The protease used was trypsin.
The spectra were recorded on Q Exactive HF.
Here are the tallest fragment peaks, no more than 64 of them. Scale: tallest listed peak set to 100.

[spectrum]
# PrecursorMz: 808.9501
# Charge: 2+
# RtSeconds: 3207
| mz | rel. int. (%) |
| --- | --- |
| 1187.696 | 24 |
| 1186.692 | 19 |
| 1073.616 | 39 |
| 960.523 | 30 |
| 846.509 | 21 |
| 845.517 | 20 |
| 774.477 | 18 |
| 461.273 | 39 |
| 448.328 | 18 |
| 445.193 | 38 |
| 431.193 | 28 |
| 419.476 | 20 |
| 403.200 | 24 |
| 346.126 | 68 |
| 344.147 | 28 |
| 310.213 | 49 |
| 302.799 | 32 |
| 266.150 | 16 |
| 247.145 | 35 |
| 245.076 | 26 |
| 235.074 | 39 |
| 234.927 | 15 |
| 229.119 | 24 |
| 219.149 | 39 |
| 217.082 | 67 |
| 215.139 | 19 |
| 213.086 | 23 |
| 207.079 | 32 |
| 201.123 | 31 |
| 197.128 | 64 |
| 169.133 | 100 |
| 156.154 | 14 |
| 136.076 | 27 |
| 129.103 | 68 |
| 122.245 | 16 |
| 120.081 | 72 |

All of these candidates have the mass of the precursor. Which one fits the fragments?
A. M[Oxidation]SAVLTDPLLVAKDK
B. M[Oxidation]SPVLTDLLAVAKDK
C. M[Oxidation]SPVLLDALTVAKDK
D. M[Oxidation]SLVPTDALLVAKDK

C
Ion matches (b and y): 2 for A, 5 for B, 8 for C and 3 for D.

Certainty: secure, 99%
Peak annotations:
mz,ion
461.273,y4
774.477,y7
845.517,y8
960.523,y9
1073.616,y10
1186.692,y11
235.074,b2
431.193,b4
129.103,y1-H2O
207.079,a2
403.200,a4
310.213,internal-PVL
1187.696,y11 iso1